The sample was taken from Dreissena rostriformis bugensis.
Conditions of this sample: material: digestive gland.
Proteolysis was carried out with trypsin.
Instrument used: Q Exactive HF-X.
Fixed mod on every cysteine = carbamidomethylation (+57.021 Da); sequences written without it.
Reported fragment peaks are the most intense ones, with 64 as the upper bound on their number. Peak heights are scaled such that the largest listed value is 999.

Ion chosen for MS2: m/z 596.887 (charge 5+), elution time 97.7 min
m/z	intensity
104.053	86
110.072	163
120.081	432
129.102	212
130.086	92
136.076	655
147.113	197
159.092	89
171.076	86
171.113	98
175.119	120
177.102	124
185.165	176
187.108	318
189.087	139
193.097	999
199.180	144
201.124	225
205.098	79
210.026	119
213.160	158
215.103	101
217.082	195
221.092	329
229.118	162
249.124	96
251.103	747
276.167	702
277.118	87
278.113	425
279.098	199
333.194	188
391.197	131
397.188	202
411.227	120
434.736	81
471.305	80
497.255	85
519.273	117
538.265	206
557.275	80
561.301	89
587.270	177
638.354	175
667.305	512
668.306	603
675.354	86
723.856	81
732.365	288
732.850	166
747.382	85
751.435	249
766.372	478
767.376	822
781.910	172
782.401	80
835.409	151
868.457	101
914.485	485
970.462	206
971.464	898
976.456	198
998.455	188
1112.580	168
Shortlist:
1. LIEHGAFDDVDVAMMSHPFPANDAKPR, probability 0.60
2. other, probability 0.40
Neutral mass: 2979.399 Da
Peak assignments:
104.053: imm. M
110.072: imm. H
120.081: imm. F
175.119: y1
199.180: a2
434.736: y8 2+
471.305: y4
557.275: y15 3+
835.409: y15 2+
868.457: y8
970.462: a9
998.455: b9
1112.580: y10